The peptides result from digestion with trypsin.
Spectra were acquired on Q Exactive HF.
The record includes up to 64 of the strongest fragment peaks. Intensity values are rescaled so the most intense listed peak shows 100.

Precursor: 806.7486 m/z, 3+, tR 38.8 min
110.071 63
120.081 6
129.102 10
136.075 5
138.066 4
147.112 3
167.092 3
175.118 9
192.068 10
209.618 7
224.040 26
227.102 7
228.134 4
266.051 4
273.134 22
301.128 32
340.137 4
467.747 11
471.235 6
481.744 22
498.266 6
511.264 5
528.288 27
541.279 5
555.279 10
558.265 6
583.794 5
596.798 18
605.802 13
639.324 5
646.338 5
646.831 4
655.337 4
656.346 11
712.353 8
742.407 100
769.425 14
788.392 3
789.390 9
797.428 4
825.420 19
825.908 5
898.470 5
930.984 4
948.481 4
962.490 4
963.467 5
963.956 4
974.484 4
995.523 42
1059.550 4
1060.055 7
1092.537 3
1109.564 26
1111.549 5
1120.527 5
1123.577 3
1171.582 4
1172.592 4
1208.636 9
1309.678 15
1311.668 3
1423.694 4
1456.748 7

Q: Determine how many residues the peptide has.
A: Its length is 22 residues.

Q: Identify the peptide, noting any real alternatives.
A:
* HYGLSPLGHFTVNPEIQPGAQR	0.99

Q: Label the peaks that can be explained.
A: 175.12 -> y1 | 528.29 -> y5 | 656.35 -> y6 | 769.43 -> y7 | 898.47 -> y8 | 995.52 -> y9 | 498.27 -> y9++ | 1208.64 -> y11 | 1456.75 -> y13 | 825.91 -> y15++ | 930.98 -> y17++ | 1059.55 -> y20++ | 301.13 -> b2 | 471.24 -> b4 | 558.27 -> b5 | 825.42 -> b8 | 962.49 -> b9 | 481.74 -> b9++ | 555.28 -> b10++ | 605.80 -> b11++ | 1309.68 -> b12 | 655.34 -> b12++ | 1423.69 -> b13 | 712.35 -> b13++ | 511.26 -> y5-NH3 | 639.32 -> y6-NH3 | 1092.54 -> y10-NH3 | 646.83 -> y12-NH3++ | 788.39 -> y14-H2O++ | 340.14 -> b3-H2O | 596.80 -> b11-H2O++ | 646.34 -> b12-H2O++ | 273.13 -> a2 | 797.43 -> a8 | 227.10 -> PE internal | 110.07 -> H immonium | 120.08 -> F immonium | 136.08 -> Y immonium | 1060.06 -> y20++ 13C

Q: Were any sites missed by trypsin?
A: No, none.